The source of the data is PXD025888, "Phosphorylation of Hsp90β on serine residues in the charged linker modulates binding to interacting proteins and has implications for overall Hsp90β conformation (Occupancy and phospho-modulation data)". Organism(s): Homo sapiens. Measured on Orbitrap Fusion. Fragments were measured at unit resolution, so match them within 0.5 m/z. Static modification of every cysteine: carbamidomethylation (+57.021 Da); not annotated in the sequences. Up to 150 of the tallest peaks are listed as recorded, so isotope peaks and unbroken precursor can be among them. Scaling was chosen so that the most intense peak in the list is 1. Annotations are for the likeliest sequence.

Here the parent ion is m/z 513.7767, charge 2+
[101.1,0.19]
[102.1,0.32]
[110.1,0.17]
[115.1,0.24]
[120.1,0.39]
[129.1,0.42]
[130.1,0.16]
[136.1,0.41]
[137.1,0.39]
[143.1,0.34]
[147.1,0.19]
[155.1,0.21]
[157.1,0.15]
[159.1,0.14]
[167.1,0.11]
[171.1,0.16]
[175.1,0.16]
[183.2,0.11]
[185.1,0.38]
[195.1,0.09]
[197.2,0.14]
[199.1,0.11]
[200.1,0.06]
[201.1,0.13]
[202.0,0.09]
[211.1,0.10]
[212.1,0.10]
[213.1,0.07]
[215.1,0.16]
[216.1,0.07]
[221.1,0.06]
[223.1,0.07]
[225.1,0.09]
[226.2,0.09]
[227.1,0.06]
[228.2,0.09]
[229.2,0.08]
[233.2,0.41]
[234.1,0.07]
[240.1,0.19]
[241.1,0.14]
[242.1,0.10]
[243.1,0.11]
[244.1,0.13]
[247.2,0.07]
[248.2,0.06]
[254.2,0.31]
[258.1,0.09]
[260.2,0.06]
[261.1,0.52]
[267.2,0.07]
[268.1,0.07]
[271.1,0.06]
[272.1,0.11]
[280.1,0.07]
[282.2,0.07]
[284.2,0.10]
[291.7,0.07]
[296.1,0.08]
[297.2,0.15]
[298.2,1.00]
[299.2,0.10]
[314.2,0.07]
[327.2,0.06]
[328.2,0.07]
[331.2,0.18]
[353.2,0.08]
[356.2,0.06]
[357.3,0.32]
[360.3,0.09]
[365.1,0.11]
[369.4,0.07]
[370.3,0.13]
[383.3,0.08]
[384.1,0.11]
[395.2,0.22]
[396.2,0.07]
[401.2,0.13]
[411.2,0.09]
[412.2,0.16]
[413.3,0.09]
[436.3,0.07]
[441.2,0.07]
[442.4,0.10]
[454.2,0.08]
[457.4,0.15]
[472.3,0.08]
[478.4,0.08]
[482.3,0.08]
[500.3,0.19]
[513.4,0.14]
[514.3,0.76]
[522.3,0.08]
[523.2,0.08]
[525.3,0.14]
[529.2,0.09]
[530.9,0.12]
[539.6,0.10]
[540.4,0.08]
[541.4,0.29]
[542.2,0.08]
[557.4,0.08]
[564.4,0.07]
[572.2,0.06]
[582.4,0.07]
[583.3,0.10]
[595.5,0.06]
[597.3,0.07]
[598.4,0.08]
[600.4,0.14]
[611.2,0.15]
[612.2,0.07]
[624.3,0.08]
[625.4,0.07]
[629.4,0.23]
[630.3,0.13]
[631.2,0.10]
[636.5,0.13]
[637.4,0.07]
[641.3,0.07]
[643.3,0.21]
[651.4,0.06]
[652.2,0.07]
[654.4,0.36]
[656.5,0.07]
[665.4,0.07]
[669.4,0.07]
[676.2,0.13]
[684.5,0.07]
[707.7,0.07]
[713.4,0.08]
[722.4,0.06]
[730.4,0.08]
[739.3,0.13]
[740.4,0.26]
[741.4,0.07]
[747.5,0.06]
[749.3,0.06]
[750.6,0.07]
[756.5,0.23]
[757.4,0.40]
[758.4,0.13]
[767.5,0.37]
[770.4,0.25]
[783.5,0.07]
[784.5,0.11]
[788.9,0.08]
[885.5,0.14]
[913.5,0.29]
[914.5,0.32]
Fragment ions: a2 (143.1) | b2 (171.1) | y1 (185.1) | y2 (298.2) | y3-H2O (395.2) | y8++ (457.4) | y4-H2O (482.3) | y4 (500.3) | b6-NH3 (597.3) | y5 (629.4) | y5 isotope (630.3) | y6-NH3 (740.4) | y6-NH3 isotope (741.4) | y6 (757.4) | y6 isotope (758.4) | y8 (913.5)
Ranking:
  LGVQESDLR[+10.0083] [0.99]
Modified residues: a heavy SILAC label on R9 | Chemical formula: C36[13C]6H73N9[15N]4O16 | Mass error: +0.7 ppm | Intensity explained: 19%